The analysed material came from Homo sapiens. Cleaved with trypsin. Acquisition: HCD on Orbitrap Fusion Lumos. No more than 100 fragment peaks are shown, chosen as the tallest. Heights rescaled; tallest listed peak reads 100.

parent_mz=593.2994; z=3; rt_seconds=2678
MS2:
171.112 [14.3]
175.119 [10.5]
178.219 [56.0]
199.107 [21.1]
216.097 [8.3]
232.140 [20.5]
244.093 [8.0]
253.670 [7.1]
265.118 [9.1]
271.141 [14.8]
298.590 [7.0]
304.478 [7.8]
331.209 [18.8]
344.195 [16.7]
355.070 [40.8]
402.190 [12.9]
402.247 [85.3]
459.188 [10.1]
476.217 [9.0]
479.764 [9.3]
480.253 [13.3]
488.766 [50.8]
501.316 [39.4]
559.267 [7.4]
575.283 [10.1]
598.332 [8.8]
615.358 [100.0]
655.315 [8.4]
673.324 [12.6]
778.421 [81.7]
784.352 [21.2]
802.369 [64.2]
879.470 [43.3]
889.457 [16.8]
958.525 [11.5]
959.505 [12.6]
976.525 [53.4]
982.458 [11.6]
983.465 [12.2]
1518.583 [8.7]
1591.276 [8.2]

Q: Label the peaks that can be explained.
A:
175.119  y1
232.140  y2
331.209  y3
402.247  y4
501.316  y5
615.358  y6
778.421  y7
879.470  y8
976.525  y9
488.766  y9(2+)
344.195  b2
673.324  b6
802.369  b7
598.332  y6-17
959.505  y9-17
479.764  y9-18(2+)
480.253  y9-17(2+)
271.141  b4-18(2+)
655.315  b6-18
784.352  b7-18
982.458  b9-18
171.112  int. VA
199.107  int. PT
216.097  int. SQ
244.093  int. GGE
265.118  int. TY
476.217  int. PTYN
575.283  int. PTYNV
983.465  b9-18+i

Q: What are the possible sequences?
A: TK[+114.0429]SQGGEPTYNVAVGR
P(correct): 0.99